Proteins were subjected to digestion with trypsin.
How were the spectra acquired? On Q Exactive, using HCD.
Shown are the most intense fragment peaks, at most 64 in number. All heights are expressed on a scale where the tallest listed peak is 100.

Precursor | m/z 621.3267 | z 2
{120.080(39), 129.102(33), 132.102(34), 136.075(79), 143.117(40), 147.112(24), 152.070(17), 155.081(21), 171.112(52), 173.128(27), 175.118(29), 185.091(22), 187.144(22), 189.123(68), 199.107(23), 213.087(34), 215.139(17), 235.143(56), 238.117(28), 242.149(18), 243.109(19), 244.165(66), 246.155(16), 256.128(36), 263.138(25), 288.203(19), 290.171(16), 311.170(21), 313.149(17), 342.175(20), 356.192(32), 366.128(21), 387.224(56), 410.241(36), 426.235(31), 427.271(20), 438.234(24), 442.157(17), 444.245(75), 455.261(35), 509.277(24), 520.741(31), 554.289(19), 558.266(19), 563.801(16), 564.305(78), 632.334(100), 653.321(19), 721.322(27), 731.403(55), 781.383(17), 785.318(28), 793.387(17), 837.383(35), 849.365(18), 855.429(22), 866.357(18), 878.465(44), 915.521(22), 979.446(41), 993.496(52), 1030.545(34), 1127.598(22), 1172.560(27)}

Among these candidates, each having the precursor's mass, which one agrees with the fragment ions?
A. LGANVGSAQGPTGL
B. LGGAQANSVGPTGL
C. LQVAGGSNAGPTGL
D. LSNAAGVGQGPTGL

A
b and y ions matched: 10 for A, 7 for B, 7 for C and 6 for D.

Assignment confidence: near certain
Peak annotations: {"y1+": 132.10, "a2+": 143.12, "b2+": 171.11, "y2+": 189.12, "internal GPT-H2O": 238.12, "b3+": 242.15, "internal GAN": 243.11, "internal GPT": 256.13, "y3+": 290.17, "internal GPTG": 313.15, "internal GANV": 342.18, "b4+": 356.19, "y4+": 387.22, "y5-H2O+": 426.24, "b5-NH3+": 438.23, "y5+": 444.25, "b5+": 455.26, "y6-H2O+": 554.29, "b8-NH3+": 653.32, "b9-NH3+": 781.38, "b10+": 855.43}